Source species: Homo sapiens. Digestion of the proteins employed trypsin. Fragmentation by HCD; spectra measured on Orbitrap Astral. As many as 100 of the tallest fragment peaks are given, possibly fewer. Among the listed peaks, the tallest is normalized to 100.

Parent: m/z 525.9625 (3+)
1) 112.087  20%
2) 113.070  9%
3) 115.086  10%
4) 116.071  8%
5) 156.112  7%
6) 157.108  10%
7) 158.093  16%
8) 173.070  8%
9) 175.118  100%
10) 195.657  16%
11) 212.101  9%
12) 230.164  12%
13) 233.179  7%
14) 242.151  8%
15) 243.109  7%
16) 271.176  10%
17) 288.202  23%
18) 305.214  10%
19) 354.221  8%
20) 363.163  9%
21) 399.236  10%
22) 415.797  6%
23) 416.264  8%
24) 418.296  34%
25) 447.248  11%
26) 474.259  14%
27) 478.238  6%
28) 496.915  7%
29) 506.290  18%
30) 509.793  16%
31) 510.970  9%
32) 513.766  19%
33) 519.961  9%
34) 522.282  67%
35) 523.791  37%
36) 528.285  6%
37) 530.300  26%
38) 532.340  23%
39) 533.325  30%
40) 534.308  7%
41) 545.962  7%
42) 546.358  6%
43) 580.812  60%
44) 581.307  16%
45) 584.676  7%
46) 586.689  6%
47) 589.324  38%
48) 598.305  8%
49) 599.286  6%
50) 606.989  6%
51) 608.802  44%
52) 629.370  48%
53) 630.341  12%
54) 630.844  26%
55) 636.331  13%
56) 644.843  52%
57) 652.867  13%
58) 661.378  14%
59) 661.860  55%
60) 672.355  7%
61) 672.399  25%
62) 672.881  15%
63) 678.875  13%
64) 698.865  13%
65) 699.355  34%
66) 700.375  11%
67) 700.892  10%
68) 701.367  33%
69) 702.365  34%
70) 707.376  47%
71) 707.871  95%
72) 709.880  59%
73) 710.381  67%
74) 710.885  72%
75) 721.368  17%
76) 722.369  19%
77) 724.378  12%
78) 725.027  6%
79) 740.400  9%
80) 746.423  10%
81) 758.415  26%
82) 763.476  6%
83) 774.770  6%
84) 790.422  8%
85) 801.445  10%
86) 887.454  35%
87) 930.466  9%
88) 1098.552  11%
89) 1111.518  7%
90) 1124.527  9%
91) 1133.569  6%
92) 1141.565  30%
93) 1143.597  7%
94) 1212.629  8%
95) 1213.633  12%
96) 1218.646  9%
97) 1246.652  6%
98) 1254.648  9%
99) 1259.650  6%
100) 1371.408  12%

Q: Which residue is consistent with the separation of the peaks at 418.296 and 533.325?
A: The step is 115.029; aspartate (D) has residue mass 115.027 and matches it.

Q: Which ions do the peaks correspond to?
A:
mz,ion
175.12,y1
288.20,y2
416.26,y3
530.30,y4
629.37,y5
758.42,y6
887.45,y7
522.28,y8^2
418.30,b1
533.33,b2
474.26,b5^2
523.79,b6^2
580.81,b7^2
644.84,b8^2
157.11,y1-H2O
158.09,y1-NH3
271.18,y2-NH3
399.24,y3-NH3
740.40,y6-H2O
513.77,y8-NH3^2
1141.57,y9-NH3
672.40,b3-NH3
801.45,b4-NH3
1143.60,b7-NH3
636.33,b8-NH3^2
519.96,p-H2O^3
112.09,R-NH3 immonium
305.21,intact tag

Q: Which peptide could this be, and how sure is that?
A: [TMTpro]-IDREEVNQLR
Probability correct: 0.99
Also possible: nothing close

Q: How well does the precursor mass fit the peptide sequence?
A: That is an error of -2.8 ppm, since the calculated m/z is 525.9640.

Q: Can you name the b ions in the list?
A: b1, b2, b5, b6, b7 and b8.

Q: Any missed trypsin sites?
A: 1 skipped, after R3.